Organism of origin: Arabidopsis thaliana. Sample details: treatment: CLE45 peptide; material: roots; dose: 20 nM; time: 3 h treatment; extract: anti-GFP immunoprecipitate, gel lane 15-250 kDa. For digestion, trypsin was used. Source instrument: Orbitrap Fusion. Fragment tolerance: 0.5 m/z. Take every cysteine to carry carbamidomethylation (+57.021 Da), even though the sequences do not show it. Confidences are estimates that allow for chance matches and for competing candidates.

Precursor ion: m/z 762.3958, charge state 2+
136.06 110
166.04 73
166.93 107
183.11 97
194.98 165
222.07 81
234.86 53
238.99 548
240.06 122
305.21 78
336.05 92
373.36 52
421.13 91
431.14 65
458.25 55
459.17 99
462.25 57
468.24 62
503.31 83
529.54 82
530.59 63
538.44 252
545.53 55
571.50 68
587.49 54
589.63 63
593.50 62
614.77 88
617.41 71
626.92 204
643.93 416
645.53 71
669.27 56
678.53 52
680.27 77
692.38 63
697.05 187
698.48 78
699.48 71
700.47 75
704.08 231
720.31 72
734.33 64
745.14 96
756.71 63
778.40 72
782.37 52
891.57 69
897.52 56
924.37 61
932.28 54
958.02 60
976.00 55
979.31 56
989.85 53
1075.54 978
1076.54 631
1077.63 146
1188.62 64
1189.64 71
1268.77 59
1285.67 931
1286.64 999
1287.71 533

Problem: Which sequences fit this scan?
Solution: THPIPSLNSDTSVR
Conf.: almost certain, 99%
Next best: none found

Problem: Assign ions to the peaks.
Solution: b(2)-NH3 at 222.07, b(2) at 238.99, b(3) at 336.05, a(4) at 421.13, b(4)-H2O at 431.14, y(4) at 462.25, y(10)^2 at 538.44, y(7) at 778.40, y(8) at 891.57, y(10) at 1075.54, y(10) M+1 at 1076.54, y(11) at 1188.62, y(12) at 1285.67